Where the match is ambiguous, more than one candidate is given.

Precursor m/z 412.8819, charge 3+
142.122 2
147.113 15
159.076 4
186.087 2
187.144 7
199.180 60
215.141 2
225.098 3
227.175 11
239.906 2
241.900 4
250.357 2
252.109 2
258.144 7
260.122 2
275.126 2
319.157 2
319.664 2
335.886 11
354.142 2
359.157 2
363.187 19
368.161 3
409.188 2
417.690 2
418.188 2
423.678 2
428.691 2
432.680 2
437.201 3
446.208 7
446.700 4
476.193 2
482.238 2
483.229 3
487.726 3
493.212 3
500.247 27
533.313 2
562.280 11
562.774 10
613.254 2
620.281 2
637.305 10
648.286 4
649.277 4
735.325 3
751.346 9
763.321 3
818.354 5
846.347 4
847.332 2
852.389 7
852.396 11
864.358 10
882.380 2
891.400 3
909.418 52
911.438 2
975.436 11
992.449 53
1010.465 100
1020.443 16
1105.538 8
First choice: IITGTNHHSEK
Certainty: high, 99%
Mods: none; Molecular formula: C52H85N17O18; Calculated monoisotopic mass: 1235.6258 Da; Backbone bonds with an ion: 9 of 10; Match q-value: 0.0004; Protein: Protein arginine N-methyltransferase 5 (PRMT5, O14744); Location: 265-275; Taxon: Homo sapiens; Specificity: one end was not made by the enzyme; Residues whose order the peaks leave open: S9-E10
Explained peaks:
m/z 147.11: y1+
m/z 159.08: int TG
m/z 187.14: int IT-CO
m/z 199.18: a2+
m/z 215.14: int IT
m/z 225.10: int HS
m/z 227.18: b2+
m/z 252.11: int NH
m/z 258.14: y2-H2O+
m/z 260.12: int TGT
m/z 275.13: int HH
m/z 319.16: y5++
m/z 354.14: int HSE
m/z 363.19: y3+
m/z 418.19: y7-NH3++
m/z 446.21: y8-H2O++
m/z 446.70: y8-NH3++
m/z 482.24: y4-H2O+
m/z 500.25: y4+
m/z 562.28: y10++
m/z 620.28: y5-NH3+
m/z 637.31: y5+
m/z 751.35: y6+
m/z 852.40: y7+
m/z 891.40: y8-H2O+
m/z 909.42: y8+
m/z 992.45: y9-H2O+
m/z 1010.47: y9+
m/z 1105.54: y10-H2O+

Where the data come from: Sample source (organism): Homo sapiens. The proteins had been digested by trypsin. Acquisition was done on Q Exactive. Multiply charged fragments may be listed at their singly charged m/z, since the data were charge-deconvoluted.